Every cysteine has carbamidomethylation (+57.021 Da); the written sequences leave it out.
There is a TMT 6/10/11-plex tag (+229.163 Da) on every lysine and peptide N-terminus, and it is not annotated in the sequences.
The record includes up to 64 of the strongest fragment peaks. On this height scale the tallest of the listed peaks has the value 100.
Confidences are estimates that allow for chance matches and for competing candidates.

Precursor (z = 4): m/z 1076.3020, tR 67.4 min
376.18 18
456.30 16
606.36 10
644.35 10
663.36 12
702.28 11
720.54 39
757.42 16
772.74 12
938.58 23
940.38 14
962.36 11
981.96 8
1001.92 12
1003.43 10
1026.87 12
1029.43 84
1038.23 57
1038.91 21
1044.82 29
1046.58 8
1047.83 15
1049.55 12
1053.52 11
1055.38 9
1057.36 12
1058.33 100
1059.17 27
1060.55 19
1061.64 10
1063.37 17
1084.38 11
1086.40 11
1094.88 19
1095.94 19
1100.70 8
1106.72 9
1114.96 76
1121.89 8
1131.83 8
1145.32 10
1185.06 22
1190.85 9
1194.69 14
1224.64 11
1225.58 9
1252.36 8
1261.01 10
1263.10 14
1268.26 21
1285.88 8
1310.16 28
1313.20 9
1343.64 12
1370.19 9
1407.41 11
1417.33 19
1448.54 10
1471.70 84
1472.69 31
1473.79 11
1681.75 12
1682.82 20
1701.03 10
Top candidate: IISLDPSDCLQPLSM[Oxidation]QALPAQPESLCIVEMGGTEK
Estimated probability: 0.80
Runners-up: IISLDPSDCLQPLSMQALPAQPESLCIVEM[Oxidation]GGTEK [0.10]
Ion assignments under the best match:
ion	m/z
y1+	376.18
b2+	456.30
y3+	606.36
y4+	663.36
y5-H2O+	702.28
y5+	720.54
y7-H2O+	962.36
y17-H2O++ or y17-NH3++	1029.43
y17++	1038.23
b17++	1058.33
y18++	1094.88
b18++	1114.96
b21++	1263.10
b10+	1343.64
b11+	1471.70
b11+ 13C	1472.69
y13+	1681.75

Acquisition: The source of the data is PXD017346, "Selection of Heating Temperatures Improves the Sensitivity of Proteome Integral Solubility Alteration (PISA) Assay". This one is from Homo sapiens. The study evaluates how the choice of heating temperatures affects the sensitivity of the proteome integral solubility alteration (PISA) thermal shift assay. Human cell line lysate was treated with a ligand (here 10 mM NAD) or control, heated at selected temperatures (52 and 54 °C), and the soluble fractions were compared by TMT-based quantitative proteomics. Conditions of this sample: material: cell line lysate. Protein cleavage by trypsin. Which instrument and fragmentation? Orbitrap Fusion and CID. Fragment m/z values are accurate only to about 0.5.